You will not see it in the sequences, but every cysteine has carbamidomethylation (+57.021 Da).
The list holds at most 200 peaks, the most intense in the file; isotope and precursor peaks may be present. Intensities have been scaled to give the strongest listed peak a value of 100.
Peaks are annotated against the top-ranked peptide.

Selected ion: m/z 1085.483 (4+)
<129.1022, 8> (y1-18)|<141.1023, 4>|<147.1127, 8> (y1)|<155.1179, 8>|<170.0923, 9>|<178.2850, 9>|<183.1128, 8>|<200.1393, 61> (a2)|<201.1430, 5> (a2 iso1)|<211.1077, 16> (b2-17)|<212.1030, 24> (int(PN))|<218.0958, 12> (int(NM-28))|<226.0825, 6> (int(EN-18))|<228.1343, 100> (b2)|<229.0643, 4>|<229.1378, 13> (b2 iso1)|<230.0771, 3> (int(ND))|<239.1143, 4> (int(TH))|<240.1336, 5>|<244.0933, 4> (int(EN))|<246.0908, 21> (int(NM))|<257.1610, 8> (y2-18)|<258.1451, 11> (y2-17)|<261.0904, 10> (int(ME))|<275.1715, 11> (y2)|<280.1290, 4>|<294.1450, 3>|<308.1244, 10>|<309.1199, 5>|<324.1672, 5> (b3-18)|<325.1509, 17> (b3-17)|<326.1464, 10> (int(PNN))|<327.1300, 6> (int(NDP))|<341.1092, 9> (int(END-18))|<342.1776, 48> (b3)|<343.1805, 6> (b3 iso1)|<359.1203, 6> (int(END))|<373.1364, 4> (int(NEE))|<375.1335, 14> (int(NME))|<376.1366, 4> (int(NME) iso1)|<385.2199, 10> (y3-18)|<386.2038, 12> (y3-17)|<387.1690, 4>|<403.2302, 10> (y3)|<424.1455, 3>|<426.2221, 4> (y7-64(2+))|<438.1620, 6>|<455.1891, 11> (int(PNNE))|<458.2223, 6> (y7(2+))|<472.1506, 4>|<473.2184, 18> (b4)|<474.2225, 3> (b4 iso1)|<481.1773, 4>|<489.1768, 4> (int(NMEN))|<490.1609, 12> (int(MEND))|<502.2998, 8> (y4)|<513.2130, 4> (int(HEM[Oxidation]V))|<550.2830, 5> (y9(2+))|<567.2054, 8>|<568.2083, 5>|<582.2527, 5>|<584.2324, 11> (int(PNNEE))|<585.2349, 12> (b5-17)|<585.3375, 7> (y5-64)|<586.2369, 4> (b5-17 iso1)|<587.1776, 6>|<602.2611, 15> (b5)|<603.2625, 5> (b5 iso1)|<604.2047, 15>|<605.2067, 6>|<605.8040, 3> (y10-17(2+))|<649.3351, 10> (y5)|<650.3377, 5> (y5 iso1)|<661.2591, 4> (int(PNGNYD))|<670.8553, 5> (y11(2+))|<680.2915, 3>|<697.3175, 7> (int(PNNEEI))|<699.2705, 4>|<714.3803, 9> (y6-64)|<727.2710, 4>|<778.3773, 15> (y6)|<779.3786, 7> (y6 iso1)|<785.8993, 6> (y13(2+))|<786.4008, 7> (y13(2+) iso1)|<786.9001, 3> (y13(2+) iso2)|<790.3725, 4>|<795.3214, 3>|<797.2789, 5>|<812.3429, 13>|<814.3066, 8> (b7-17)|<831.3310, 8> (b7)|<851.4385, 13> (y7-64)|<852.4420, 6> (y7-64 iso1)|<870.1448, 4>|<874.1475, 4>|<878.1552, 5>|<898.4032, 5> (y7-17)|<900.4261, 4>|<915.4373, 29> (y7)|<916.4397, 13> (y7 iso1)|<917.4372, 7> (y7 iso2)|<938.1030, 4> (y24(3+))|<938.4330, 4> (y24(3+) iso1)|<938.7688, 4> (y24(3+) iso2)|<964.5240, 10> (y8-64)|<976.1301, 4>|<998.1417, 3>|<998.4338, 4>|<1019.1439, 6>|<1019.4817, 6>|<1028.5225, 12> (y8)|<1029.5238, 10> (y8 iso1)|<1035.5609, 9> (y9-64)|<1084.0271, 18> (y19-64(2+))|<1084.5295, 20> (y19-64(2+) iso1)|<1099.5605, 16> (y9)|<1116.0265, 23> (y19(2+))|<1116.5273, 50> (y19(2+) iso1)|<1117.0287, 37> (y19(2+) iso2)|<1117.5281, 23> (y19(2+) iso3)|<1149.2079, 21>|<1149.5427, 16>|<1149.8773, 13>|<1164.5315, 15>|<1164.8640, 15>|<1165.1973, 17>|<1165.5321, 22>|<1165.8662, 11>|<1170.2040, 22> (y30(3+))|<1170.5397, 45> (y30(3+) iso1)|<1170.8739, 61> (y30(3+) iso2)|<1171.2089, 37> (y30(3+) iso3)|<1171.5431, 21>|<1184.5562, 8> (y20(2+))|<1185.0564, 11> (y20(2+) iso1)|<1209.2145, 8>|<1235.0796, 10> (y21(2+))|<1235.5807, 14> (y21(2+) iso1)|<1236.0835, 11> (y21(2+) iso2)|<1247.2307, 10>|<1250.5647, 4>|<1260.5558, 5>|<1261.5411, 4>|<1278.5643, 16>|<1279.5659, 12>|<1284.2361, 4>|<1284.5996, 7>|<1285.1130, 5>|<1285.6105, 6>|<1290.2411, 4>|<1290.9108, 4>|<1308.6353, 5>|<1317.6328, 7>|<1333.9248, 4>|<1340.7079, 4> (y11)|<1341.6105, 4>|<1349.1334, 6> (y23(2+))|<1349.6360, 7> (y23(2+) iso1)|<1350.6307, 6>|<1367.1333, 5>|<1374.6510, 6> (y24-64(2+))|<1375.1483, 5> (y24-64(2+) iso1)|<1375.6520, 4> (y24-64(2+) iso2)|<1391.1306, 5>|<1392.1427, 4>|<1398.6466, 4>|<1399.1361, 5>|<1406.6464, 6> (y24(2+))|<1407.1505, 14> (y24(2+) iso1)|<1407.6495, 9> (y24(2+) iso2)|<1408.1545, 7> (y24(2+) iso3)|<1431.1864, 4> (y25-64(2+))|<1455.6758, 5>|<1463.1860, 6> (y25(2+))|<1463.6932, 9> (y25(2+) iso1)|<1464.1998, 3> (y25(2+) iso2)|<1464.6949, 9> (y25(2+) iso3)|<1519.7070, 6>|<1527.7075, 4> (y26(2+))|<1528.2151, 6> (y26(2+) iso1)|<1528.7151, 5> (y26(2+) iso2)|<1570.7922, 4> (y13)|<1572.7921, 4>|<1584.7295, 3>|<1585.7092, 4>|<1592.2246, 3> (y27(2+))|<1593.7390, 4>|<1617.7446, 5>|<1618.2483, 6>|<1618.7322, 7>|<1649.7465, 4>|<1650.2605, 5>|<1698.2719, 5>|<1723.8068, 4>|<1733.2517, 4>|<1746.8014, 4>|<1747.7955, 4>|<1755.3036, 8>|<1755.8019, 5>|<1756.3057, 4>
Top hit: NLNMENDPNNEEIDEVTHPNGNYDTELQALHEM[Oxidation]VQQK
Probability correct: 0.99
Elemental formula: C179H276N52O70S2; Monoisotopic mass: 4337.9077 Da; Intensity explained: 70%; Cleavages seen: 24 of 36; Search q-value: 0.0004; Species: Homo sapiens; Observed mass: 4337.903 Da; Stretches of unproven order: N1-L2, N6-D7, P8-N10, E15-V16, P19-D24, T25-E26, L27-Q28

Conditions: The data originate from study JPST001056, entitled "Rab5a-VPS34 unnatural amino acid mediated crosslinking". Species: Homo sapiens. Peptides were generated by digestion with trypsin. Mass spectrometer used: Orbitrap Fusion Lumos.